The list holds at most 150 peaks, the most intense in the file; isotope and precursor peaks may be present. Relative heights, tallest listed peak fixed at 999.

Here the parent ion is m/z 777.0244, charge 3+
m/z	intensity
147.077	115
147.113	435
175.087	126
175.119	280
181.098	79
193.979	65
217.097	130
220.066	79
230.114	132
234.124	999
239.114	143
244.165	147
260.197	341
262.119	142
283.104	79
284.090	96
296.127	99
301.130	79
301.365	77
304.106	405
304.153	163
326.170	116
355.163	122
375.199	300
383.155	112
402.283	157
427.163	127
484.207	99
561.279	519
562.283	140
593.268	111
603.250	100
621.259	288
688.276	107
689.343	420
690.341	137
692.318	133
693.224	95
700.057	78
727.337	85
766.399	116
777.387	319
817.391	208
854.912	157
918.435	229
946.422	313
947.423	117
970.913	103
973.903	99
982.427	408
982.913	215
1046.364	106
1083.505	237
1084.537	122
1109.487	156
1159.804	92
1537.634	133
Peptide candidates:
1) EN(-nh3)GVTHPIDYHTTDYVDEIK (65%)
Precursor neutral mass: 2328.051 Da
Ion assignments:
y1: 147.113
y2: 260.197
y6: 766.399
y9: 1083.505
y11^2: 692.318
y14^2: 854.912
b3: 284.090
b4: 383.155
b5: 484.207
b6: 621.259
b9: 946.422
b10: 1109.487
b17^2: 970.913
b6-H2O: 603.250
a4: 355.163
a6: 593.268
a9: 918.435
int(PID): 326.170
int(PIDYHT): 727.337
b9 M+1: 947.423

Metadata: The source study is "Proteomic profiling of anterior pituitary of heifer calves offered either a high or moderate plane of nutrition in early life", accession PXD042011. Source organism: Bos taurus. The digesting enzyme was trypsin. Acquisition: HCD on Q Exactive HF.